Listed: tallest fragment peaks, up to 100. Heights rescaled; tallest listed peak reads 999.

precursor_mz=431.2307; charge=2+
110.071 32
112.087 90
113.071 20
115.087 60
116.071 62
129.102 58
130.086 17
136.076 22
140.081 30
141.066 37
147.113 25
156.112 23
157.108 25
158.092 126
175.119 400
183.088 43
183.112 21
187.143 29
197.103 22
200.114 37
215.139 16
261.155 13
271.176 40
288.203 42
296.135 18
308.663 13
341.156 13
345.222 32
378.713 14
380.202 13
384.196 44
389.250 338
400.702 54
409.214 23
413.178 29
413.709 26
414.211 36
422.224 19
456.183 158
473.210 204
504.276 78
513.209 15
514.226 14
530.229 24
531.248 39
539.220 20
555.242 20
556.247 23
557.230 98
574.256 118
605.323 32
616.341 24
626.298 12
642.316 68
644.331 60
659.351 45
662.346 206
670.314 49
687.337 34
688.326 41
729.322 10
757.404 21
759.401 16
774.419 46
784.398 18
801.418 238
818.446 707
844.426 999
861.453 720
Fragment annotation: {"immonium R-NH3": 112.087, "y1-H2O": 157.108, "y1-NH3": 158.092, "y1": 175.119, "b1": 200.114, "y2-NH3": 271.176, "y2": 288.203, "b3-NH3": 341.156, "y3": 389.250, "prec-H2O^2+": 422.224, "b4-NH3": 456.183, "b4": 473.210, "y4": 504.276, "b5-H2O": 556.247, "b5-NH3": 557.230, "b5": 574.256, "y5": 605.323, "y6-H2O": 644.331, "y6": 662.346, "b6-NH3": 670.314, "b6": 687.337, "prec": 861.453}
Peptide: [Carbamyl]-RGTDTLR [fairly confident, 90%]
Modified residues: carbamylation on the N-terminus
Molecular formula: C33H60N14O13
Calculated mass: 860.4464 Da
Precursor mass error: +0.5 ppm
Bond coverage: 6 of 6
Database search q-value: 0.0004
From protein: Cathepsin G (CTSG, P08311)
Location: 154-160
Taxon: Homo sapiens
Measured neutral mass: 860.447 Da
Stretches of unproven order: none

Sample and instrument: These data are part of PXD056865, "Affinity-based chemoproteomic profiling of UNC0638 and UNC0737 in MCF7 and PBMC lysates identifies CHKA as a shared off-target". This one is from Homo sapiens. Sample details: strain: peripheral blood mononuclear cells; material: whole cell lysate; extract: affinity pull-down on immobilised UNC0965 (biotinylated UNC0638). Proteins were cut into peptides with trypsin. Acquisition instrument: Q Exactive. Note that fragments of known charge are reported as if singly charged.